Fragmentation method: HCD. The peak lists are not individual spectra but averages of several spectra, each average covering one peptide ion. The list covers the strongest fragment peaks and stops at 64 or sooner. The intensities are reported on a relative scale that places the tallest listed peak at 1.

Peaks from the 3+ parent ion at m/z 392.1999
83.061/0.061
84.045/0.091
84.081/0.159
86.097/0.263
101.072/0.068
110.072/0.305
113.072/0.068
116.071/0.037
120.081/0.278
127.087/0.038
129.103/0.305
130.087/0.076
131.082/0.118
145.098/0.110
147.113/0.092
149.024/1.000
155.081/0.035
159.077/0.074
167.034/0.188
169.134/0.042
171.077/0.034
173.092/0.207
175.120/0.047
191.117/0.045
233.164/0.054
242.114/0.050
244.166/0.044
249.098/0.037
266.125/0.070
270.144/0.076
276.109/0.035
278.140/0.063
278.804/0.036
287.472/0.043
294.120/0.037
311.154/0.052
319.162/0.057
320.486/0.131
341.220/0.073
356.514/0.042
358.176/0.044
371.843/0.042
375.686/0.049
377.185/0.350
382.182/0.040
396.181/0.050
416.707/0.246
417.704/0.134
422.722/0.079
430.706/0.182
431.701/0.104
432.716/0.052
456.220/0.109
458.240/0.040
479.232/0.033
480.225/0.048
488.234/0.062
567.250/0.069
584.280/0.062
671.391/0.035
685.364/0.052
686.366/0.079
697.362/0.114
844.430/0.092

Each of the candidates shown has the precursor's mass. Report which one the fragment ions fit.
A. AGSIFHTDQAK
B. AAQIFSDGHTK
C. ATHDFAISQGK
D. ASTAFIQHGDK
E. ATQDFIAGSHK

Answer: D
The b and y ion matches total 2 for A, 2 for B, 2 for C, 9 for D and 2 for E.

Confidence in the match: high
Marked peaks: {"imm Q-NH3": 84.045, "imm K-NH3": 84.081, "imm L/I": 86.097, "imm Q": 101.072, "imm H": 110.072, "imm F": 120.081, "y1-H2O": 129.103, "y1-NH3": 130.087, "a2": 131.082, "y1": 147.113, "b2": 159.077, "b3-H2O": 242.114, "y3": 319.162, "y7²⁺": 422.722, "y4": 456.220, "y8²⁺": 458.240, "y5-NH3": 567.250, "y5": 584.280, "y6": 697.362, "y7": 844.430}